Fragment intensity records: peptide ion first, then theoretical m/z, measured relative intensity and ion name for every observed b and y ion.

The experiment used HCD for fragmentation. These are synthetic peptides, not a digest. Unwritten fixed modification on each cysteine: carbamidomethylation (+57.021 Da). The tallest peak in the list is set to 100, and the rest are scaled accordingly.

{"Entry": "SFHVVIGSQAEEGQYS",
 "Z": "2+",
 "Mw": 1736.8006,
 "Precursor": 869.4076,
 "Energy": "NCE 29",
 "ms2": {"106.050": [2, "y1+"],"235.108": [2, "b2+"],"269.113": [77, "y2+"],"372.167": [59, "b3+"],"397.172": [8, "y3+"],"454.193": [3, "y4+"],"471.235": [85, "b4+"],"478.253": [12, "b9++"],"513.772": [22, "b10++"],"570.303": [100, "b5+"],"578.293": [19, "b11++"],"583.236": [5, "y5+"],"642.815": [14, "b12++"],"671.325": [12, "b13++"],"683.388": [68, "b6+"],"712.278": [4, "y6+"],"735.355": [9, "b14++"],"740.409": [22, "b7+"],"816.886": [12, "b15++"],"827.441": [17, "b8+"],"955.500": [25, "b9+"],"1026.537": [43, "b10+"],"1155.579": [45, "b11+"],"1168.512": [2, "y11+"],"1267.580": [2, "y12+"],"1284.622": [27, "b12+"],"1341.643": [14, "b13+"],"1469.702": [24, "b14+"]}}

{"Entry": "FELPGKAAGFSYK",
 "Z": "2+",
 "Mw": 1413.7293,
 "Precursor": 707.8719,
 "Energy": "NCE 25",
 "ms2": {"147.113": [5, "y1+"],"277.118": [78, "b2+"],"310.176": [4, "y2+"],"390.202": [22, "b3+"],"397.208": [4, "y3+"],"513.274": [86, "y10++"],"569.816": [85, "y11++"],"601.298": [3, "y5+"],"634.338": [5, "y12++"],"672.335": [7, "y6+"],"743.372": [14, "y7+"],"871.467": [4, "y8+"],"928.489": [8, "y9+"],"1018.536": [1, "b10+"],"1025.542": [100, "y10+"],"1105.568": [2, "b11+"],"1138.625": [9, "y11+"],"1268.631": [2, "b12+"]}}

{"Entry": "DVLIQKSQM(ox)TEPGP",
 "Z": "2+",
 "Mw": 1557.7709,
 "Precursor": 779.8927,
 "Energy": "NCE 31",
 "ms2": {"116.071": [14, "y1+"],"173.092": [25, "y2+"],"215.103": [15, "b2+"],"270.145": [100, "y3+"],"328.187": [23, "b3+"],"399.187": [2, "y4+"],"441.271": [6, "b4+"],"569.329": [2, "b5+"],"784.456": [2, "b7+"],"912.515": [2, "b8+"],"990.456": [3, "y9+"],"1059.550": [2, "b9+"],"1118.515": [3, "y10+"],"1231.599": [1, "y11+"],"1289.641": [6, "b11+"]}}

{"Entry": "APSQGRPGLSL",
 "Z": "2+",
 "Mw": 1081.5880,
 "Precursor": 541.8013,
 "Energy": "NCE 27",
 "ms2": {"132.102": [3, "y1+"],"169.097": [14, "b2+"],"219.134": [11, "y2+"],"256.129": [5, "b3+"],"384.188": [5, "b4+"],"432.738": [6, "b9++"],"457.756": [8, "y9++"],"476.254": [11, "b10++"],"486.292": [13, "y5+"],"506.283": [100, "y10++"],"597.310": [11, "b6+"],"642.393": [2, "y6+"],"699.415": [25, "y7+"],"827.473": [13, "y8+"],"864.469": [8, "b9+"],"914.505": [48, "y9+"],"951.501": [2, "b10+"],"1011.558": [2, "y10+"]}}

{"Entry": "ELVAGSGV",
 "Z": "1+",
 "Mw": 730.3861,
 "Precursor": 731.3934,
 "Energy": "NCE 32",
 "ms2": {"175.108": [9, "y2+"],"243.134": [100, "b2+"],"262.140": [24, "y3+"],"319.161": [9, "y4+"],"342.202": [48, "b3+"],"390.198": [33, "y5+"]}}

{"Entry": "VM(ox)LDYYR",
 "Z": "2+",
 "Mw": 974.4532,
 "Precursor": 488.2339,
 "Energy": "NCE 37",
 "ms2": {"175.119": [40, "y1+"],"247.111": [26, "b2+"],"338.182": [13, "y2+"],"475.222": [2, "b4+"],"501.246": [100, "y3+"],"616.273": [58, "y4+"],"729.357": [95, "y5+"],"876.392": [9, "y6+"]}}

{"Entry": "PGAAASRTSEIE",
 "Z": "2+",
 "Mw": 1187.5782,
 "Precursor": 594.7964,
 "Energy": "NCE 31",
 "ms2": {"148.060": [31, "y1+"],"155.081": [47, "b2+"],"226.119": [58, "b3+"],"261.145": [26, "y2+"],"297.156": [33, "b4+"],"356.690": [1, "b8++"],"368.193": [13, "b5+"],"400.206": [4, "b9++"],"455.225": [2, "b6+"],"464.728": [100, "b10++"],"521.270": [43, "b11++"],"611.326": [5, "b7+"],"712.374": [3, "b8+"],"734.368": [5, "y6+"],"799.406": [4, "b9+"],"821.400": [24, "y7+"],"892.437": [37, "y8+"],"928.448": [54, "b10+"],"963.474": [30, "y9+"],"1034.511": [25, "y10+"],"1041.532": [12, "b11+"],"1091.533": [51, "y11+"]}}

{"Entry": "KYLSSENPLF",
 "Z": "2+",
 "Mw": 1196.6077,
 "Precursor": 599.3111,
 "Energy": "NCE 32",
 "ms2": {"166.086": [27, "y1+"],"279.170": [3, "y2+"],"292.166": [2, "b2+"],"376.223": [7, "y3+"],"405.250": [5, "b3+"],"411.703": [5, "b7++"],"460.230": [3, "b8++"],"492.282": [3, "b4+"],"579.314": [24, "b5+"],"708.356": [12, "b6+"],"822.399": [100, "b7+"],"919.452": [3, "b8+"],"1032.536": [7, "b9+"]}}

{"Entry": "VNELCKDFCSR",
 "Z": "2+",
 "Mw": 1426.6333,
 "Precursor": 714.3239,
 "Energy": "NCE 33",
 "ms2": {"175.119": [15, "y1+"],"214.119": [54, "b2+"],"262.151": [8, "y2+"],"343.161": [67, "b3+"],"406.690": [4, "y6++"],"422.182": [16, "y3+"],"456.245": [8, "b4+"],"486.705": [19, "y7++"],"543.247": [20, "y8++"],"569.250": [57, "y4+"],"607.768": [25, "y9++"],"664.790": [55, "y10++"],"684.277": [61, "y5+"],"812.372": [51, "y6+"],"859.398": [7, "b7+"],"972.403": [100, "y7+"],"1085.487": [42, "y8+"],"1214.529": [23, "y9+"],"1328.572": [5, "y10+"]}}

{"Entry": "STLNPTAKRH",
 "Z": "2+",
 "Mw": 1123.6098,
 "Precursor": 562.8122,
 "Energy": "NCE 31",
 "ms2": {"156.077": [86, "y1+"],"189.087": [21, "b2+"],"302.171": [7, "b3+"],"312.178": [7, "y2+"],"355.209": [31, "y6++"],"412.230": [27, "y7++"],"416.214": [13, "b4+"],"440.273": [4, "y3+"],"468.772": [27, "y8++"],"485.277": [5, "b9++"],"511.310": [11, "y4+"],"513.267": [2, "b5+"],"519.296": [8, "y9++"],"612.358": [9, "y5+"],"709.410": [100, "y6+"],"823.453": [29, "y7+"],"936.537": [6, "y8+"],"969.548": [6, "b9+"]}}